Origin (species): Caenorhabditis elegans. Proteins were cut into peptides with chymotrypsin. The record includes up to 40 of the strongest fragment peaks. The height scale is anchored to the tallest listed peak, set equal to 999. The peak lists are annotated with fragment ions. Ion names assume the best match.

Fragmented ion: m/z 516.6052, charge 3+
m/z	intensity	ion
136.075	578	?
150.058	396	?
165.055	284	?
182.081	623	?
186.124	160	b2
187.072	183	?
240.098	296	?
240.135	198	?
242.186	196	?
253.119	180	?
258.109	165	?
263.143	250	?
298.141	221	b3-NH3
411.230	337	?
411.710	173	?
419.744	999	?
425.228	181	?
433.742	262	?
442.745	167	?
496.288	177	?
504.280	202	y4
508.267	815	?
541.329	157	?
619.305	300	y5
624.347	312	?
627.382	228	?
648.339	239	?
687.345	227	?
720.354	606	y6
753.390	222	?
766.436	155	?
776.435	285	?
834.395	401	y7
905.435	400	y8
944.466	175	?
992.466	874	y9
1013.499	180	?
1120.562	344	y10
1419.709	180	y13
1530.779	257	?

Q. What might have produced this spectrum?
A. KGELKSANTDRDTL
Probability correct: 99%

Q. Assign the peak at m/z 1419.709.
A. Ion: y13. m/z: 1419.709. Corresponds to the last 13 residues (GELKSANTDRDTL), charge 1+.

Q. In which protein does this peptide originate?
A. Endoplasmic reticulum transmembrane protein (4D656, G5EBI0), residues 169 to 182.

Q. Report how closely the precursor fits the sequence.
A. The calculated m/z equals 516.6056; accordingly, the error equals -0.9 ppm.